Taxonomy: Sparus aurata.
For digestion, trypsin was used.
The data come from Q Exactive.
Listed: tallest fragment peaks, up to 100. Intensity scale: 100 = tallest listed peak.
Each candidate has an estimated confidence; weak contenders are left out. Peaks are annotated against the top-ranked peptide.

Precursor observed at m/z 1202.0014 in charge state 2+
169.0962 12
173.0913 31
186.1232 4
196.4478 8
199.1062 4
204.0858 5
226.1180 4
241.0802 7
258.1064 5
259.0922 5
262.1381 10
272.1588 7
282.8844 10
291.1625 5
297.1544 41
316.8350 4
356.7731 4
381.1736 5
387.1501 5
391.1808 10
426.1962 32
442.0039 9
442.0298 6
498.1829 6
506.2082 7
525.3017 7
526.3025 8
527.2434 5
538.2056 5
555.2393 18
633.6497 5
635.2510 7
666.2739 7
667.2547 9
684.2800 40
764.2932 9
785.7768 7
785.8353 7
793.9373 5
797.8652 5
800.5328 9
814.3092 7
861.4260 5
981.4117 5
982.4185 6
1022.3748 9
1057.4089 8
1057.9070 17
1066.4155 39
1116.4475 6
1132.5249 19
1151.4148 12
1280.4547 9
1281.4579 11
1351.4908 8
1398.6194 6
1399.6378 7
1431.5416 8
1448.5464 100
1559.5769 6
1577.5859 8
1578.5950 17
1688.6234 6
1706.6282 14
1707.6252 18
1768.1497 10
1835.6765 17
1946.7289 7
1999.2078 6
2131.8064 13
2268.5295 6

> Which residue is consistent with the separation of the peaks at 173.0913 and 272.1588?
Between the peaks lies a gap of 99.0675, matching valine (V), for which the residue mass is 99.0684.

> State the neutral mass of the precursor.
2401.988 Da, found by subtracting 1.00728 from the m/z and multiplying the difference by 2.

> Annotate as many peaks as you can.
{"y12": 1448.55, "internal PAQ": 297.15, "internal PAQEEE": 684.28, "y18²⁺": 1066.42, "internal PAQE": 426.20, "b2": 173.09, "y14+i": 1707.63, "internal PAQEE": 555.24, "y18-NH3²⁺": 1057.91, "y15": 1835.68, "y14": 1706.63, "y18": 2131.81, "y9": 1151.41, "internal PA": 169.10, "y10+i": 1281.46, "y3": 391.18, "y2": 262.14, "y8": 1022.37, "y10": 1280.45, "y6": 764.29, "y18-H2O²⁺": 1057.41, "y13": 1577.59, "y11": 1351.49, "internal EE-H2O": 241.08, "y4": 506.21, "b3": 272.16, "y5": 635.25, "y13-H2O": 1559.58, "y14-H2O": 1688.62, "internal QE": 258.11, "internal QEE": 387.15, "internal EE": 259.09}

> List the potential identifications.
TAVPAQEEEPAEEEEEEDEDK (prob. 0.99)